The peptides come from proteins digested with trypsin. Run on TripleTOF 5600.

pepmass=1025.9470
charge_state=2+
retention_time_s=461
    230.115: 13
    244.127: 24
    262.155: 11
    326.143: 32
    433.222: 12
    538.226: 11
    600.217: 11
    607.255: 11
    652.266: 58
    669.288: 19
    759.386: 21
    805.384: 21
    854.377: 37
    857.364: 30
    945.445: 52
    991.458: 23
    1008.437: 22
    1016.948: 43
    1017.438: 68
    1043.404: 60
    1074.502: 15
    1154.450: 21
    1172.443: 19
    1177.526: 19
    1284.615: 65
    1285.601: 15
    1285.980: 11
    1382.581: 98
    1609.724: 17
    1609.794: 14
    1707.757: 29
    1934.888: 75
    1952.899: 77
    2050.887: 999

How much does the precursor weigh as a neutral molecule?
Neutral mass: 2049.879 Da; formula: (m/z − 1.00728) × 2.

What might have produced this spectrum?
QTNPNNPLEGEGSLS[+79.9663]GNSR (good, 90%)

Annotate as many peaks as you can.
  262.155 y2
  433.222 y4
  600.217 y5
  857.364 y8
  1043.404 y10
  1172.443 y11
  1382.581 y13
  1707.757 y16
  854.377 y16++
  230.115 b2
  669.288 b6
  759.386 y8-H3PO4
  945.445 y10-H3PO4
  1074.502 y11-H3PO4
  1154.450 y11-H2O
  1284.615 y13-H3PO4
  1609.794 y16-H3PO4
  805.384 y16-H3PO4++
  326.143 b3-H2O
  538.226 b5-NH3
  652.266 b6-NH3
  991.458 b9-NH3
  1177.526 b11-NH3
  1016.948 precursor-H2O++
  1017.438 precursor-NH3++
  2050.887 precursor

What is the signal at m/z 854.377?
What appears at m/z 854.377 is y16++, namely the last 16 residues (PNNPLEGEGSLSGNSR), charge 2+.

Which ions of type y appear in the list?
y2, y4, y5, y8, y10, y11, y13 and y16.